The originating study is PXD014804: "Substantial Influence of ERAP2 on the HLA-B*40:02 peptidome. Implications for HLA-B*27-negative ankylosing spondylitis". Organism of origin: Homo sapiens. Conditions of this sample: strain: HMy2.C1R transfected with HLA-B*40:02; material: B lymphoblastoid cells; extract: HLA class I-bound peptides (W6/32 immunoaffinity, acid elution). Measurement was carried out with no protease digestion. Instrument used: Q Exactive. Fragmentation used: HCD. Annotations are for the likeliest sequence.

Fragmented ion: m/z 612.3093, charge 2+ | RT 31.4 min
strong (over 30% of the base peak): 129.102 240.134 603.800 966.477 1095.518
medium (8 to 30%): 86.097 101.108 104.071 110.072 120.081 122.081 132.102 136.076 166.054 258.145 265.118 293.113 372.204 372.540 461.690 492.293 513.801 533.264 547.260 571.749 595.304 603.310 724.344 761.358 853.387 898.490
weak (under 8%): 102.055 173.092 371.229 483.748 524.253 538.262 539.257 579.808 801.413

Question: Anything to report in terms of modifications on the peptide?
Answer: No.

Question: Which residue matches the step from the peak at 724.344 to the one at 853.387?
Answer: Observed difference: 129.043. Matching residue: glutamate (E). Residue mass: 129.043.

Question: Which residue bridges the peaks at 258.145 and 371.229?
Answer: Gap of 113.084 observed, consistent with residue mass 113.084 for leucine or isoleucine (L/I).

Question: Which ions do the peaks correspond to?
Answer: {"L/I immonium": 86.10, "a(1)": 101.11, "E immonium": 102.06, "Y immonium": 136.08, "b(2)-H2O": 240.13, "b(2)": 258.15, "b(3)": 371.23, "y(8)-H2O++": 539.26, "y(4)": 595.30, "p-H2O++": 603.31, "p-NH3++": 603.80, "y(5)": 724.34, "y(6)": 853.39, "y(7)": 966.48, "y(8)": 1095.52}

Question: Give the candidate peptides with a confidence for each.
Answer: KELEEWYAR
Chance of being right: 99%

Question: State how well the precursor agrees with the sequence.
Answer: Calculated m/z 612.3064 implies an error of +4.7 ppm.